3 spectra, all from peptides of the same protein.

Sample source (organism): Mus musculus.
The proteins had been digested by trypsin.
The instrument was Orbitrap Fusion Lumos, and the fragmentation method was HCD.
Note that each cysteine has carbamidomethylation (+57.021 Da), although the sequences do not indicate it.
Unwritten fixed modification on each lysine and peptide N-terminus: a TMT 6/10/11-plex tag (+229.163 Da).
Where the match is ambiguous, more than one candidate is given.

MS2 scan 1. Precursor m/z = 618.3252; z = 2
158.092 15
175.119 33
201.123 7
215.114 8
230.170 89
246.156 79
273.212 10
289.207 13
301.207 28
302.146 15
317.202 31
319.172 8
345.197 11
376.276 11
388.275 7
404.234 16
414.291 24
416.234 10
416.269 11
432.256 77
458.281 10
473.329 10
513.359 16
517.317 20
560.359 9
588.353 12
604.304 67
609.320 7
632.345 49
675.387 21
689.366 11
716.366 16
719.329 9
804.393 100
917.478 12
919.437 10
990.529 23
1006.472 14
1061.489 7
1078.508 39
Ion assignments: 175.119 -> y1+; 319.172 -> y3+; 432.256 -> y4+; 604.304 -> y6+; 719.329 -> y7+; 317.202 -> b1+; 404.234 -> b2+; 517.317 -> b3+; 632.345 -> b4+; 689.366 -> b5+; 804.393 -> b6+; 917.478 -> b7+; 158.092 -> y1-NH3+; 215.114 -> y2-NH3+; 302.146 -> y3-NH3+; 289.207 -> a1+; 609.320 -> p-H2O++; 201.123 -> int. SL; 230.170 -> whole tag
Leading candidate: SSLDGDLSGR - very high, 99%

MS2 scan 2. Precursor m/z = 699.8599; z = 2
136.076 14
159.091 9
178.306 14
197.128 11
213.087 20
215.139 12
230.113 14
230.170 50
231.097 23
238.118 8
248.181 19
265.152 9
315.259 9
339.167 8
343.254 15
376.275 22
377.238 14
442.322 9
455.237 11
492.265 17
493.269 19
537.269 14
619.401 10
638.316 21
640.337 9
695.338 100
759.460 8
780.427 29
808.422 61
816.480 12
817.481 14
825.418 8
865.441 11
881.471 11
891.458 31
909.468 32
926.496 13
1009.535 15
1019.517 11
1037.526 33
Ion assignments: 377.238 -> b1+; 537.269 -> b2+; 638.316 -> b3+; 695.338 -> b4+; 808.422 -> b5+; 909.468 -> b6+; 1037.526 -> b7+; 231.097 -> y2-H2O+; 891.458 -> b6-H2O+; 1019.517 -> b7-H2O+; 780.427 -> a5+; 881.471 -> a6+; 1009.535 -> a7+; 197.128 -> int. LT-H2O; 215.139 -> int. LT; 230.113 -> int. TQ; 230.170 -> whole tag
Leading candidate: FCTGLTQIET - very high, 99%

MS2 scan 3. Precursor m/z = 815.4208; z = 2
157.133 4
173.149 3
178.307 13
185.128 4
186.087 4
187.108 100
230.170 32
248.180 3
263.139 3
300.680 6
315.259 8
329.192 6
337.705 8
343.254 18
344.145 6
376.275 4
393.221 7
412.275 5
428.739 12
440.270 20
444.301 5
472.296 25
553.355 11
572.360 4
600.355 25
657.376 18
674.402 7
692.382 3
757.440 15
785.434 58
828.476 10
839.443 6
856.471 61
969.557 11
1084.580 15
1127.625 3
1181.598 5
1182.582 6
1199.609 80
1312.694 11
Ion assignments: 187.108 -> y2+; 343.254 -> b1+; 472.296 -> b2+; 600.355 -> b3+; 657.376 -> b4+; 785.434 -> b5+; 856.471 -> b6+; 969.557 -> b7+; 1084.580 -> b8+; 1199.609 -> b9+; 1312.694 -> b10+; 839.443 -> b6-NH3+; 1181.598 -> b9-H2O+; 1182.582 -> b9-NH3+; 315.259 -> a1+; 444.301 -> a2+; 572.360 -> a3+; 757.440 -> a5+; 828.476 -> a6+; 157.133 -> int. AI-CO; 185.128 -> int. AI; 186.087 -> int. QG; 344.145 -> int. IDD; 230.170 -> whole tag
Leading candidate: LEQGQAIDDLMPA - very high, 99%

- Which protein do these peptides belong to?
  Creatine kinase B-type (Ckb, Q04447).

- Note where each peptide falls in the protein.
  SSLDGDLSGR (163-172), FCTGLTQIET (253-262), LEQGQAIDDLMPA (367-379).

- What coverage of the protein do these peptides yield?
  Coverage = 33/381 residues = 9%.